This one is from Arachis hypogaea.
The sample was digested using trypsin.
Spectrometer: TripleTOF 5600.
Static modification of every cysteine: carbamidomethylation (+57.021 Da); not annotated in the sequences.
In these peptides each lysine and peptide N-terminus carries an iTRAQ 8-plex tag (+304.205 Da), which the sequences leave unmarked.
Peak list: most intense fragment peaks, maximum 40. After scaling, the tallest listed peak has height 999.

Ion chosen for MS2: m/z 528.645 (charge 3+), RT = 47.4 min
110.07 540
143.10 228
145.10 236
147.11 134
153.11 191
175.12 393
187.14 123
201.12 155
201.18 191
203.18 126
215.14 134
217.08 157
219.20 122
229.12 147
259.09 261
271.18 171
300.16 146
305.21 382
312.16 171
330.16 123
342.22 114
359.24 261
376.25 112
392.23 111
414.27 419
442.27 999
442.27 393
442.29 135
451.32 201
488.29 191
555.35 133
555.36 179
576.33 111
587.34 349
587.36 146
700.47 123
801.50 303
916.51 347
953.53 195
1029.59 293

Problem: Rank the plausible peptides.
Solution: HILDTIVEALR
Est. probability: 99%

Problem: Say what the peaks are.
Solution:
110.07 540 imm. H
143.10 228 ?
145.10 236 ?
147.11 134 ?
153.11 191 ?
175.12 393 y1+
187.14 123 ?
201.12 155 ?
201.18 191 ?
203.18 126 ?
215.14 134 ?
217.08 157 ?
219.20 122 ?
229.12 147 ?
259.09 261 ?
271.18 171 y2-NH3+
300.16 146 ?
305.21 382 whole tag
312.16 171 ?
330.16 123 ?
342.22 114 y3-NH3+
359.24 261 y3+
376.25 112 ?
392.23 111 b4++
414.27 419 a1+
442.27 999 ?
442.27 393 b1+
442.29 135 ?
451.32 201 ?
488.29 191 y4+
555.35 133 ?
555.36 179 b2+
576.33 111 ?
587.34 349 ?
587.36 146 y5+
700.47 123 ?
801.50 303 ?
916.51 347 y8+
953.53 195 ?
1029.59 293 y9+

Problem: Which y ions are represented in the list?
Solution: y1, y3, y4, y5, y8 and y9.

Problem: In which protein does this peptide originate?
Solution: Alpha-mannosidase (Ahy_A10g047800, A0A445B3J8), residues 172 to 182 (shared; other genes: 1).